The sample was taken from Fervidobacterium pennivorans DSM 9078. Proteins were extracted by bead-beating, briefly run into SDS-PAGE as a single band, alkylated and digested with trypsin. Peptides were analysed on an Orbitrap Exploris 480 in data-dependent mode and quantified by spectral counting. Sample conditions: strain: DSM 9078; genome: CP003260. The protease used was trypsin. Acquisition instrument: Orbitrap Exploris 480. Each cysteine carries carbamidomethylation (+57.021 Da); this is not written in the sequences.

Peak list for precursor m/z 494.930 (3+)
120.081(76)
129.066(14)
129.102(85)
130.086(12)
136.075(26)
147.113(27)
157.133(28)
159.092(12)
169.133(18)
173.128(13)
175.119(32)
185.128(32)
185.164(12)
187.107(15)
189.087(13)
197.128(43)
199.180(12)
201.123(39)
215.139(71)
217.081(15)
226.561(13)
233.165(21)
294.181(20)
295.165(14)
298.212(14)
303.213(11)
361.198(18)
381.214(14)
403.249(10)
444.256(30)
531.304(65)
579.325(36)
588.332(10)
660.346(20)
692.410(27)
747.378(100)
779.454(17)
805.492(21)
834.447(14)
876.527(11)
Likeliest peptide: LFMEKYNIPTAR
Chance of being right: 90%
Formula: C68H107N17O18S | Backbone bonds with an ion: 3 of 11 | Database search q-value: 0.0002 | Taxon: Fervidobacterium pennivorans | Neutral mass: 1481.768 Da | Order not fixed by the main ion series: L1-K5, Y6-I8, P9-A11
Assignments: y1 175.119; y4 444.256; y7 834.447; a2 233.165; F immonium 120.081; Y immonium 136.075